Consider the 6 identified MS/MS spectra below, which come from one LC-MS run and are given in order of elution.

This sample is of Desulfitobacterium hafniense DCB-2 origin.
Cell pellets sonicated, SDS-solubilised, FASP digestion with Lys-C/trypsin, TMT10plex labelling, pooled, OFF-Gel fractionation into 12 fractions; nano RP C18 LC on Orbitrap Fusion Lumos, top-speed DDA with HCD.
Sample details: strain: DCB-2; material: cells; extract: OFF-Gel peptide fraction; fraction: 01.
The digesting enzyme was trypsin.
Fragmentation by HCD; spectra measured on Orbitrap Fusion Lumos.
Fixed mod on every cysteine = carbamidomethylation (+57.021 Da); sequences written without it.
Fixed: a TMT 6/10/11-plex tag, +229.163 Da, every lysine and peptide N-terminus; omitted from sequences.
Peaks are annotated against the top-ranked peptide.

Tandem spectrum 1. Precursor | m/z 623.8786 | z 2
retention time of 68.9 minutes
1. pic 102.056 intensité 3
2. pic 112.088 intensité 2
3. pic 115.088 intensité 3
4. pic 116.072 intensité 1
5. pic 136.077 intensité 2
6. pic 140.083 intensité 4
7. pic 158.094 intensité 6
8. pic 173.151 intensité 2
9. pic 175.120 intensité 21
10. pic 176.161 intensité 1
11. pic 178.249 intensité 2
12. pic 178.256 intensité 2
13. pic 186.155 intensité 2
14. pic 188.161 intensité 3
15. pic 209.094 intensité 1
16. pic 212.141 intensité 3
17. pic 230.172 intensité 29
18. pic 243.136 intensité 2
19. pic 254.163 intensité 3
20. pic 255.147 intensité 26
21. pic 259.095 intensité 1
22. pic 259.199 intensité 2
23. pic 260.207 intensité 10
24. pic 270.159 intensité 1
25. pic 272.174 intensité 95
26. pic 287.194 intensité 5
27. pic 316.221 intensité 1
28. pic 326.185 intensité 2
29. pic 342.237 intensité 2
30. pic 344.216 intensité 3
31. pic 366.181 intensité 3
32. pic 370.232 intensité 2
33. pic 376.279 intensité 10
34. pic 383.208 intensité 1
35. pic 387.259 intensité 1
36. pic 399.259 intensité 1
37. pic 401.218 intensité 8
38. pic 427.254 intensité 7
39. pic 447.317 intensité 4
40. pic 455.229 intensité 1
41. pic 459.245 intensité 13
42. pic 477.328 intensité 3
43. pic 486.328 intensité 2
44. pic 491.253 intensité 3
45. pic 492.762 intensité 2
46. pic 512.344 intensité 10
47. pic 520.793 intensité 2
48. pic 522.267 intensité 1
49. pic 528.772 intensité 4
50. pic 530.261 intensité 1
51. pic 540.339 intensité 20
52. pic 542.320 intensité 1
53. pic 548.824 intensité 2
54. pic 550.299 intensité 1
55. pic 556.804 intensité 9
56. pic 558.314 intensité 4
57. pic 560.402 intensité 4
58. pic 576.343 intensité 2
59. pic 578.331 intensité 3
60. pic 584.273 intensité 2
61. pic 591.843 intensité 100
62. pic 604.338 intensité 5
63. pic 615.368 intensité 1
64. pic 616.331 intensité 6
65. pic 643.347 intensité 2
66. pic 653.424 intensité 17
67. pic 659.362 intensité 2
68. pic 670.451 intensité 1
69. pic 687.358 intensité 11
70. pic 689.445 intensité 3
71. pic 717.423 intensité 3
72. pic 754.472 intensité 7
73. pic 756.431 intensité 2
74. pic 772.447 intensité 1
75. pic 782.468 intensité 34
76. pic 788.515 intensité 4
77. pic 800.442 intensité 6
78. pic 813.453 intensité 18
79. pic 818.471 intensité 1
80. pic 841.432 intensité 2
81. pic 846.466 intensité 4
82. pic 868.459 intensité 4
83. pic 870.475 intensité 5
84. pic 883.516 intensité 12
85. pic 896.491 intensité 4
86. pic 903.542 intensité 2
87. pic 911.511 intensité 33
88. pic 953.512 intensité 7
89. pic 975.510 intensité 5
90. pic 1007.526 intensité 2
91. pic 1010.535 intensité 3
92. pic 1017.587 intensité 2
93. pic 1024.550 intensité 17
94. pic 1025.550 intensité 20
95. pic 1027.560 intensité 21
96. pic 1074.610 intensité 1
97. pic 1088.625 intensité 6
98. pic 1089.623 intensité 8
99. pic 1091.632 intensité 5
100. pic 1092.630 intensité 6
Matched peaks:
376.279,y1 +K
447.317,y2 +A
560.402,y3 +L
689.445,y4 +E
788.515,y5 +V
903.542,y6 +D
344.216,b1 +N
459.245,b2 +D
558.314,b3 +V
687.358,b4 +E
800.442,b5 +L
316.221,a1
659.362,a4
772.447,a5
615.368,parent-17^2
102.056,E immonium
230.172,intact tag
Peptide call: NDVELAK
Probability correct: 0.90
Other possibilities: none close
Modified residues: only the fixed ones; Theoretical neutral mass: 1245.7334 Da; Intensity explained: 13%; Bond coverage: 6 of 6; From protein: Na/Pi-cotransporter II-related protein (Dhaf_0173, B8FZF8); Residues: 486-492; Observed mass: 1245.743 Da; Order not fixed by the main ion series: none

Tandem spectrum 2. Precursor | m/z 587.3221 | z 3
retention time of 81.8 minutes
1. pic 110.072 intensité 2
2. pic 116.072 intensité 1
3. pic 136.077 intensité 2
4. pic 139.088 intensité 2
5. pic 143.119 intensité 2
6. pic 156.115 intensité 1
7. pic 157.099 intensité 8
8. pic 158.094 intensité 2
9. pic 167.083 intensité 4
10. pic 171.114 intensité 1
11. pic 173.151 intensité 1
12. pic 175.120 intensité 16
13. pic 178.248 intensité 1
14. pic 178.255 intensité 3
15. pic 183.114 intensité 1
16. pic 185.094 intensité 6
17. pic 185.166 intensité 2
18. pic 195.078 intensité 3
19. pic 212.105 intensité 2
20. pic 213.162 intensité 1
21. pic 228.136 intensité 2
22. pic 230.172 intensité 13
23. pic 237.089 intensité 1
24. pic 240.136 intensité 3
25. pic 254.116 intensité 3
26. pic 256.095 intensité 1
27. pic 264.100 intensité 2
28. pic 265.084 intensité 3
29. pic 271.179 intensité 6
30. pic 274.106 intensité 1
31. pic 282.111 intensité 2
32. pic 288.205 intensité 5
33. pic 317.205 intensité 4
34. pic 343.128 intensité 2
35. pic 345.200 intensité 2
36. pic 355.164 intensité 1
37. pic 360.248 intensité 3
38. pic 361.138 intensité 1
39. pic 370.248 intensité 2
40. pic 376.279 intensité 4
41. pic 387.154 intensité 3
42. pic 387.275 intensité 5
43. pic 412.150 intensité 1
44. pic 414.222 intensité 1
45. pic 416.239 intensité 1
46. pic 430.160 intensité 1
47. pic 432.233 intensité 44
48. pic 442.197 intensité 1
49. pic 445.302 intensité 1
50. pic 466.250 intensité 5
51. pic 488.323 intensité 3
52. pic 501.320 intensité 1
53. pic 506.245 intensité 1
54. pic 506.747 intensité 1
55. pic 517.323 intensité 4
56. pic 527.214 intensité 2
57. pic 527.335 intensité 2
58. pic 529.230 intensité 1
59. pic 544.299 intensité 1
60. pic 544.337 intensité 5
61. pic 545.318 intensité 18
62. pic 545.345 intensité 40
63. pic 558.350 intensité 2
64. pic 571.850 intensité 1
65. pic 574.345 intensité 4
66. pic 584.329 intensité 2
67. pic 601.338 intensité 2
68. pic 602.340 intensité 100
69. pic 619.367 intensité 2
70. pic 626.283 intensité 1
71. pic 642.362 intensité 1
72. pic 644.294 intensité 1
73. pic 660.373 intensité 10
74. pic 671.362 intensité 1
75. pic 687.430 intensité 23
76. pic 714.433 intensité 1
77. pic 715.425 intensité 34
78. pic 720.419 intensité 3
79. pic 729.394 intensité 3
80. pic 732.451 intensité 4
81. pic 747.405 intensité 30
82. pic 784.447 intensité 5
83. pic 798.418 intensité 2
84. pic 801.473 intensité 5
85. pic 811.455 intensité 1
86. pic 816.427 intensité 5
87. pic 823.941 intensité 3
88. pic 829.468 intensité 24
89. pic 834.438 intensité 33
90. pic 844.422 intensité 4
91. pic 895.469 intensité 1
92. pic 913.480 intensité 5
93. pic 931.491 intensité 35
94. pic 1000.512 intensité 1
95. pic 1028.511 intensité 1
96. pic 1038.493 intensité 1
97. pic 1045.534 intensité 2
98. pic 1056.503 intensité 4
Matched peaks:
175.120,y1 +R
288.205,y2 +I
387.275,y3 +V
488.323,y4 +T
545.345,y5 +G
660.373,y6 +D
747.405,y7 +S
834.438,y8 +S
931.491,y9 +P
466.250,y9^2
1045.534,y10 +N
317.205,b1 +S
432.233,b2 +D
545.318,b3 +L
602.340,b4 +G
715.425,b5 +L
829.468,b6 +N
158.094,y1-17
271.179,y2-17
370.248,y3-17
527.335,y5-18
642.362,y6-18
729.394,y7-18
816.427,y8-18
913.480,y9-18
1028.511,y10-17
414.222,b2-18
584.329,b4-18
811.455,b6-18
517.323,a3
574.345,a4
687.430,a5
801.473,a6
143.119,internal-LG-28
157.099,internal-PS-28
167.083,internal-PS-18
171.114,internal-LG
185.094,internal-PS
185.166,internal-VI-28
212.105,internal-NP
213.162,internal-VI
228.136,internal-LN
256.095,internal-DGT-18
274.106,internal-DGT
361.138,internal-SDGT
387.154,internal-PSSD
230.172,intact tag
Peptide call: SDLGLNPSSDGTVIR
Probability correct: 0.99
Other possibilities: none close
Modified residues: only the fixed ones; Theoretical neutral mass: 1758.9315 Da; Intensity explained: 83%; Bond coverage: 14 of 14; From protein: Ribosome-recycling factor (frr, B8FRG2); Residues: 85-99; Observed mass: 1758.944 Da; Order not fixed by the main ion series: none

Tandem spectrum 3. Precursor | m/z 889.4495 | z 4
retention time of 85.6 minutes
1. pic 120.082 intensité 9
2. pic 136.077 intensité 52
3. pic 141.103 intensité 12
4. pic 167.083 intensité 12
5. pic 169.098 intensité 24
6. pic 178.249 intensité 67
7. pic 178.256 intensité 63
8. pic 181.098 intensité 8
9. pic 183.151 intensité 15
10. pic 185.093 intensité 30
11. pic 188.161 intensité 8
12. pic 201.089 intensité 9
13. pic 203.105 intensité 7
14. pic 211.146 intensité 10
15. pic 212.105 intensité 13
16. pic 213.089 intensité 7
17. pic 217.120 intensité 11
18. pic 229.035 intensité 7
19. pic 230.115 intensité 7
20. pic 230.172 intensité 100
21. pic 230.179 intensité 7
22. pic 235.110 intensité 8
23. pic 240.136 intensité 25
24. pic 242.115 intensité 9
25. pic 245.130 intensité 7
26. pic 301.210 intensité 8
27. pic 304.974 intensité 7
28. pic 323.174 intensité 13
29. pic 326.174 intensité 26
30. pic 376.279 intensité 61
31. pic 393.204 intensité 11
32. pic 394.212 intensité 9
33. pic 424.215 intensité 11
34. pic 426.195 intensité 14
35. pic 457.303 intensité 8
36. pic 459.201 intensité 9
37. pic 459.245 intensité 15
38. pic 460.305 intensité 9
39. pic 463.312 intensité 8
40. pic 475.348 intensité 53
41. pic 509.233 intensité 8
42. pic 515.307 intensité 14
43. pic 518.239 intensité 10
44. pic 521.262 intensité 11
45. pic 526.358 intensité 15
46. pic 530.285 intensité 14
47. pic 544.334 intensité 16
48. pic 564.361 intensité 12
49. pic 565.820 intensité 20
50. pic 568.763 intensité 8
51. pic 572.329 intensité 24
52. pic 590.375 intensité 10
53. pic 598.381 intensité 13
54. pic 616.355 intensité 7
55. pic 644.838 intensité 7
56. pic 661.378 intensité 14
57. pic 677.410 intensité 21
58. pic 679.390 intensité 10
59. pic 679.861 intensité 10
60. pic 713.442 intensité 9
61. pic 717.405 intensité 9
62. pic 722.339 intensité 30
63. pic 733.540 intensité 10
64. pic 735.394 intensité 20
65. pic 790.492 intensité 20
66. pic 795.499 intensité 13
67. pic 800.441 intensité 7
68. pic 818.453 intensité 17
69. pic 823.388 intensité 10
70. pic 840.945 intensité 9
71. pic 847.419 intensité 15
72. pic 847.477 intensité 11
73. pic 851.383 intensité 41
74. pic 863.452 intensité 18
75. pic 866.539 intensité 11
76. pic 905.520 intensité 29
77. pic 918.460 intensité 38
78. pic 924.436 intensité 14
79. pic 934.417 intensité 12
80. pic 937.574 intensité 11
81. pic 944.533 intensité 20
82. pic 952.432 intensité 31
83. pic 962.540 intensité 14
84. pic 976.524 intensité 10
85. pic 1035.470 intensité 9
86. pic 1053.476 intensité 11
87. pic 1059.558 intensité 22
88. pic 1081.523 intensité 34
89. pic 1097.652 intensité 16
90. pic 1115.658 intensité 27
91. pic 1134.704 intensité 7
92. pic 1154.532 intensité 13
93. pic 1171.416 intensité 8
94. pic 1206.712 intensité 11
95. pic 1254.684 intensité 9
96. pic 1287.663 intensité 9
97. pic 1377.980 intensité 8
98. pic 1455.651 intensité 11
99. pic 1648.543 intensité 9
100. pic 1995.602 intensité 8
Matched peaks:
376.279,y1 +K
733.540,y2 +K
460.305,y4^2 +AD
598.381,y6^2 +YI
679.390,y15^3
459.245,b2 +DN
572.329,b3 +I
735.394,b4 +Y
863.452,b5 +Q
1455.651,b10-64
544.334,a3
120.082,F immonium
136.077,Y immonium
230.172,intact tag
Peptide call: DNIYQM(ox)CFSDPNQGSASAQYIADKK
Probability correct: 0.90
Other possibilities: none close
Modified residues: oxidation on M6; Theoretical neutral mass: 3553.7426 Da; Intensity explained: 22%; Bond coverage: 9 of 24; From protein: Extracellular ligand-binding receptor (Dhaf_4926, B8G0I4); Residues: 152-176; Observed mass: 3553.769 Da; Order not fixed by the main ion series: D1-N2, M6-D10, P11-Q19, Y20-I21, A22-D23

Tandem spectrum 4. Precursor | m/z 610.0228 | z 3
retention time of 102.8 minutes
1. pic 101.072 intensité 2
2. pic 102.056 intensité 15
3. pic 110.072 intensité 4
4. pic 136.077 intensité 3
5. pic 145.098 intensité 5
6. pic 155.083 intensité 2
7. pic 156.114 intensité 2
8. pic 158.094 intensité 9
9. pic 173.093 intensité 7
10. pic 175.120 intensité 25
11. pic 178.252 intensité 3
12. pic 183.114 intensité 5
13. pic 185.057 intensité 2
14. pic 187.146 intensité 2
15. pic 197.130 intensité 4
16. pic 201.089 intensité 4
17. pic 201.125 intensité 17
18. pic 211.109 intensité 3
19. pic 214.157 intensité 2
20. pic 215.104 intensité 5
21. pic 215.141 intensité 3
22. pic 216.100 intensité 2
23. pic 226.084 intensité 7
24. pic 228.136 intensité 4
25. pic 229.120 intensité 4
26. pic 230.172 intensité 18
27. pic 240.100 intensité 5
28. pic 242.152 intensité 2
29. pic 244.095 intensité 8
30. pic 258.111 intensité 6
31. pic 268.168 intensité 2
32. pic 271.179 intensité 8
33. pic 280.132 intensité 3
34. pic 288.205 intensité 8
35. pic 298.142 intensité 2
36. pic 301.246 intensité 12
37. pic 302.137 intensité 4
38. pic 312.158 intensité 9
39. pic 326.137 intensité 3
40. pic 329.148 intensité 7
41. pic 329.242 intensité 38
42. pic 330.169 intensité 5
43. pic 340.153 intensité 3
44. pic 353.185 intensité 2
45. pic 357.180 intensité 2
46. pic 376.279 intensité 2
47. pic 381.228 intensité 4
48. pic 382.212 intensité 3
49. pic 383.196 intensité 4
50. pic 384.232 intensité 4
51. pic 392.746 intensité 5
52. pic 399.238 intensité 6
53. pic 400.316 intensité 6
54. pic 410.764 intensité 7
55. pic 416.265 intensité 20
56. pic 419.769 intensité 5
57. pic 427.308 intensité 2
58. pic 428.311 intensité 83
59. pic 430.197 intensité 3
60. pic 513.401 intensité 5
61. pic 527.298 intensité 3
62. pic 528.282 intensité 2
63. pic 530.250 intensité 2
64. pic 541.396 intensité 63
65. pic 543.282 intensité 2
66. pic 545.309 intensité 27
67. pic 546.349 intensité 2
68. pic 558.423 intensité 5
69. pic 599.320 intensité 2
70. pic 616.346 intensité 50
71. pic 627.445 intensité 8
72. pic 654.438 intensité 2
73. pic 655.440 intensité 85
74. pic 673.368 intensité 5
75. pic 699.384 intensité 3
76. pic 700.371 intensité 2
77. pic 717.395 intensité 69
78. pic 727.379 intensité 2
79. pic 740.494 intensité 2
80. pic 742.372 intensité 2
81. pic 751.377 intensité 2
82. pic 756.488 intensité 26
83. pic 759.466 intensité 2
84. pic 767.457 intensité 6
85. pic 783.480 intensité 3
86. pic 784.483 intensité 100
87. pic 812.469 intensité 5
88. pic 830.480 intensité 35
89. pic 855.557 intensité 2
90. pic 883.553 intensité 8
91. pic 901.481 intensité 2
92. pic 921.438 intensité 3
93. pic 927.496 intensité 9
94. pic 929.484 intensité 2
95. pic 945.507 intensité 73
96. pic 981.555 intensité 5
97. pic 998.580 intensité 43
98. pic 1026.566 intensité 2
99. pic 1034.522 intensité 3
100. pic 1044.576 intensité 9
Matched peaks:
175.120,y1 +R
288.205,y2 +L
416.265,y3 +Q
545.309,y4 +E
616.346,y5 +A
717.395,y6 +T
830.480,y7 +L
945.507,y8 +D
1044.576,y9 +V
329.242,b1 +V
428.311,b2 +V
541.396,b3 +L
655.440,b4 +N
784.483,b5 +E
883.553,b6 +V
998.580,b7 +D
158.094,y1-17
271.179,y2-17
399.238,y3-17
527.298,y4-18
528.282,y4-17
599.320,y5-17
699.384,y6-18
700.371,y6-17
812.469,y7-18
927.496,y8-18
1026.566,y9-18
767.457,b5-17
981.555,b7-17
301.246,a1
400.316,a2
513.401,a3
627.445,a4
756.488,a5
855.557,a6
145.098,internal-TA-28
155.083,internal-TA-18
173.093,internal-TA
187.146,internal-LT-28
197.130,internal-LT-18
201.089,internal-AE
201.125,internal-EV-28
211.109,internal-EV-18
214.157,internal-QL-28
215.104,internal-VD
215.141,internal-LT
216.100,internal-NE-28
226.084,internal-NE-18
228.136,internal-LN
229.120,internal-EV
240.100,internal-EQ-18
242.152,internal-QL
244.095,internal-NE
258.111,internal-EQ
302.137,internal-TAE
312.158,internal-DLT-18
329.148,internal-AEQ
330.169,internal-DLT
357.180,internal-LNE
430.197,internal-TAEQ
101.072,Q immonium
102.056,E immonium
230.172,intact tag
Peptide call: VVLNEVDLTAEQLR
Probability correct: 0.99
Other possibilities: none close
Modified residues: only the fixed ones; Theoretical neutral mass: 1827.0305 Da; Intensity explained: 90%; Bond coverage: 13 of 13; From protein: Glutamine--fructose-6-phosphate aminotransferase [isomerizing] (glmS, B8FX13); Residues: 276-289; Observed mass: 1827.047 Da; Order not fixed by the main ion series: none

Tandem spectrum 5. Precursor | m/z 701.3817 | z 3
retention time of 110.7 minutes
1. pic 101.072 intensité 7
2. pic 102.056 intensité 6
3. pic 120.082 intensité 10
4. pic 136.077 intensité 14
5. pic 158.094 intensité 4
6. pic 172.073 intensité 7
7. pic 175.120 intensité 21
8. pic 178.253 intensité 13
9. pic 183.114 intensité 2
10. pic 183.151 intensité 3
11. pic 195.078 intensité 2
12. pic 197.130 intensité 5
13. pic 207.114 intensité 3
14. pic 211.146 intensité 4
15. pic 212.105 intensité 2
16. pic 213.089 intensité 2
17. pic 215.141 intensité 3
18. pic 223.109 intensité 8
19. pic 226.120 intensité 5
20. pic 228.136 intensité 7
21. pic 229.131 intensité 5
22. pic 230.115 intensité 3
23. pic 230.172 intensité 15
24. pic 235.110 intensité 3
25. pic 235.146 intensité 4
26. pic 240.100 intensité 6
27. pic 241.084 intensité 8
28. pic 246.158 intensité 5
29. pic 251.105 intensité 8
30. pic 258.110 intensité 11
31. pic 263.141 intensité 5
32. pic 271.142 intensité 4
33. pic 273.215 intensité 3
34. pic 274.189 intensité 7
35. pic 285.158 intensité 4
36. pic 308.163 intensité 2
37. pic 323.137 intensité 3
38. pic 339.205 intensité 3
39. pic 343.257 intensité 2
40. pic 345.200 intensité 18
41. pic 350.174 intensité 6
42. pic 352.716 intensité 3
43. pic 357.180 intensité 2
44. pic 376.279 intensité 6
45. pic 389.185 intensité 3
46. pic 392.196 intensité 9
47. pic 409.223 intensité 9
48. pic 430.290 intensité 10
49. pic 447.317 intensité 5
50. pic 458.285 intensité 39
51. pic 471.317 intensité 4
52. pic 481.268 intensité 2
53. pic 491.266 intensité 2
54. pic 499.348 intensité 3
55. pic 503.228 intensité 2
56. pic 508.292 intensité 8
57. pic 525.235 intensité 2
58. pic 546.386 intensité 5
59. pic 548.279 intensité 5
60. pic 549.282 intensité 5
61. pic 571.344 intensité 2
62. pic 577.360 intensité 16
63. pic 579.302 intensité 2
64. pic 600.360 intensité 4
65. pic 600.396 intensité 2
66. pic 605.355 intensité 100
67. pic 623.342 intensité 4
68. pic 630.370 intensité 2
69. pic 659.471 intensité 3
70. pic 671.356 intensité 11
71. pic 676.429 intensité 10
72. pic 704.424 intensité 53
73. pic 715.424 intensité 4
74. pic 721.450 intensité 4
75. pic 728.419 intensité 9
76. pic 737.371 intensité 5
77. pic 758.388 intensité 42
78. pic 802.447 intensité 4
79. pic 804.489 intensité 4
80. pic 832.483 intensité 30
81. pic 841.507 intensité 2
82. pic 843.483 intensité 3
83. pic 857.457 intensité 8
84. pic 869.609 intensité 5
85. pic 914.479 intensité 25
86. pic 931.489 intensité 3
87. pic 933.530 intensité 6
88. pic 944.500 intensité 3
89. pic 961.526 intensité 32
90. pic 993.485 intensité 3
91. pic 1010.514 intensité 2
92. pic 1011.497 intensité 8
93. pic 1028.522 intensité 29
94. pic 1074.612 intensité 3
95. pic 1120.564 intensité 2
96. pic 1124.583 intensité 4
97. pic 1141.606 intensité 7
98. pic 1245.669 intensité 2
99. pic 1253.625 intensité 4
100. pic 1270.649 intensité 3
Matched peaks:
175.120,y1 +R
246.158,y2 +A
409.223,y3 +Y
508.292,y4 +V
671.356,y5 +Y
758.388,y6 +S
857.457,y7 +V
914.479,y8 +G
1028.522,y9 +N
1141.606,y10 +L
1270.649,y11 +E
345.200,b1 +D
458.285,b2 +L
605.355,b3 +F
704.424,b4 +V
832.483,b5 +Q
961.526,b6 +E
1074.612,b7 +L
1245.669,b9 +NG
158.094,y1-17
229.131,y2-17
392.196,y3-17
491.266,y4-17
1010.514,y9-18
1011.497,y9-17
1124.583,y10-17
1253.625,y11-17
944.500,b6-17
430.290,a2
577.360,a3
676.429,a4
804.489,a5
933.530,a6
172.073,internal-NG
207.114,internal-YA-28
223.109,internal-SY-28
228.136,internal-VQ
230.115,internal-QE-28
235.110,internal-YA
235.146,internal-YV-28
240.100,internal-QE-18
251.105,internal-SY
258.110,internal-QE
263.141,internal-YV
271.142,internal-NGV
285.158,internal-LNG
350.174,internal-VSY
357.180,internal-VQE
101.072,Q immonium
102.056,E immonium
120.082,F immonium
136.077,Y immonium
230.172,intact tag
Peptide call: DLFVQELNGVSYVYAR
Probability correct: 0.99
Other possibilities: none close
Modified residues: only the fixed ones; Theoretical neutral mass: 2101.1047 Da; Intensity explained: 79%; Bond coverage: 15 of 15; From protein: Glycine--tRNA ligase beta subunit (glyS, B8FUJ0); Residues: 103-118; Observed mass: 2101.123 Da; Order not fixed by the main ion series: none

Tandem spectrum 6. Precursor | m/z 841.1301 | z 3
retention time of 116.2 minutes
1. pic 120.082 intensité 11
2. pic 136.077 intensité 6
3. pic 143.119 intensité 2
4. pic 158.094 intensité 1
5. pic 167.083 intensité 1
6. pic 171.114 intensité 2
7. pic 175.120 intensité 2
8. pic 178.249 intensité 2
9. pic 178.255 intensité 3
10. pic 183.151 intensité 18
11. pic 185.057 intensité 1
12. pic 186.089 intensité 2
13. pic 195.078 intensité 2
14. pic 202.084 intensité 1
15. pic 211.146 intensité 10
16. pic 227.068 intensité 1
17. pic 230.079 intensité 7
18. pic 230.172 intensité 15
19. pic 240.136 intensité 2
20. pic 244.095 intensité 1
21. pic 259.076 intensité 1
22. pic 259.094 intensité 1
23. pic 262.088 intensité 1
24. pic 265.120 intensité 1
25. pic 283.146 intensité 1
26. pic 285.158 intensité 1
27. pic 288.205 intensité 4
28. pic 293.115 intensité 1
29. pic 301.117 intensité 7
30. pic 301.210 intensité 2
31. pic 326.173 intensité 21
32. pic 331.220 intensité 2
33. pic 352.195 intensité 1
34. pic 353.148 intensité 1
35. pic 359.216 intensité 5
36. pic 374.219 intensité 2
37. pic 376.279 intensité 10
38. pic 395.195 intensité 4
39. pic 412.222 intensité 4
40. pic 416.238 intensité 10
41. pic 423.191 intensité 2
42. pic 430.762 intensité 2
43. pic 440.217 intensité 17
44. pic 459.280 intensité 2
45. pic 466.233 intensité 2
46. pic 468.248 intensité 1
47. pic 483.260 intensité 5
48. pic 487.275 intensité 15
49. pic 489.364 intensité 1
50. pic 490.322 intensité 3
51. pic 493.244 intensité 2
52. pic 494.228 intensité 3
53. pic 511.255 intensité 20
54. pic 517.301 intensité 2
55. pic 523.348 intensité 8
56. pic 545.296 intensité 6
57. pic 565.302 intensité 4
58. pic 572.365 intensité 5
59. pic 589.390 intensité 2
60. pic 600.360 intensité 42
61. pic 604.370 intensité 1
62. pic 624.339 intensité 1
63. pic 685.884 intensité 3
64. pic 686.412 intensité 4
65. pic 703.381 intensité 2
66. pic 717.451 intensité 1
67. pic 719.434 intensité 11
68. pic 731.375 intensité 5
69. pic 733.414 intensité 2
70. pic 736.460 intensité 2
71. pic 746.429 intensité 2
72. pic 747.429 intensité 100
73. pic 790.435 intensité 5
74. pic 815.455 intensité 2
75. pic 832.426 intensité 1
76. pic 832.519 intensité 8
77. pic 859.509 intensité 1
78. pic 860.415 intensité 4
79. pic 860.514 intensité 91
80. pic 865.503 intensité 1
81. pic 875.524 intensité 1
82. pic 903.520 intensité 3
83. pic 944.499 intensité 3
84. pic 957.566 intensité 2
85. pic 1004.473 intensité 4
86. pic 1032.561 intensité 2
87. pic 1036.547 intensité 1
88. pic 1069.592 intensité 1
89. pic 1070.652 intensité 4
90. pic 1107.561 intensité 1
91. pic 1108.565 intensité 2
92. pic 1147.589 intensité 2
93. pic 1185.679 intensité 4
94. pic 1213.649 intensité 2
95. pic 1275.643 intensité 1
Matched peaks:
376.279,y1 +K
489.364,y2 +L
717.451,y4 +NN
604.370,b3 +VQF
733.414,b4 +E
790.435,b5 +G
903.520,b6 +I
1032.561,b7 +E
1147.589,b8 +D
1275.643,b9 +Q
875.524,a6
120.082,F immonium
230.172,intact tag
Peptide call: VQFEGIEDQVTSLENNLK
Probability correct: 0.90
Other possibilities: none close
Modified residues: only the fixed ones; Theoretical neutral mass: 2520.3477 Da; Intensity explained: 9%; Bond coverage: 10 of 17; From protein: Efflux transporter, RND family, MFP subunit (Dhaf_4521, B8FWM4); Residues: 148-165; Observed mass: 2520.368 Da; Order not fixed by the main ion series: V1-F3, V10-E14